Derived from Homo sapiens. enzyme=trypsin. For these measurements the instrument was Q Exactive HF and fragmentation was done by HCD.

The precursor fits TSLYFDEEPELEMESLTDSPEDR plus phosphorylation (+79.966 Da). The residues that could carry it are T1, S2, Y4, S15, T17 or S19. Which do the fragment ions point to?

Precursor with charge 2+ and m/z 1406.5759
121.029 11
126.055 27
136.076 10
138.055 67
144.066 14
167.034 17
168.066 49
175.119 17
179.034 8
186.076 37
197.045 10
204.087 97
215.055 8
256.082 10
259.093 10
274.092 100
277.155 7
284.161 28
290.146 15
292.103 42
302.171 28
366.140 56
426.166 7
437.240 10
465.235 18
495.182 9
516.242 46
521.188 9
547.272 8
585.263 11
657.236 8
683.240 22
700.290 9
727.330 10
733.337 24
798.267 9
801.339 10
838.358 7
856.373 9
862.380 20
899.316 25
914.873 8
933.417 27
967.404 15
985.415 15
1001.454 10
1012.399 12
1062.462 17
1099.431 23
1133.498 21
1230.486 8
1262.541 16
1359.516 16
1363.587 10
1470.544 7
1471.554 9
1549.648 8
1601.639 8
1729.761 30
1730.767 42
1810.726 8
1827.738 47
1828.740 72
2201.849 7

The modification is assigned to S19: TSLYFDEEPELEMESLTDS[+79.9663]PEDR. Take y5 at 683.240 and y6 at 798.267: this evidence fits S19 and not T17. The ion evidence from y5 at 683.240, y7 at 899.316 and y8 at 1012.399 matches a modified S19 and not a modification on S15. S19 fits y7 at 899.316, y9 at 1099.431 and y15 at 1827.738; the alternative, Y4, fails to.

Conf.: 99%
Labelled peaks:
ion	m/z
imm. Y	136.08
y1	175.12
b3-18	284.16
y2	290.15
b3	302.17
internal-YFD	426.17
a4	437.24
b4	465.24
y4	516.24
internal-FDEE	521.19
y5-98	585.26
y5	683.24
y6-98	700.29
b6	727.33
y6	798.27
b7-18	838.36
b7	856.37
y7	899.32
b8-18	967.40
b8	985.42
y9-98	1001.45
y8	1012.40
y9	1099.43
y11	1359.52
y12-18	1470.54
y12-18 isotope	1471.55
y13	1601.64
y15-98	1729.76
y15-98 isotope	1730.77
y15-17	1810.73
y15	1827.74
y15 isotope	1828.74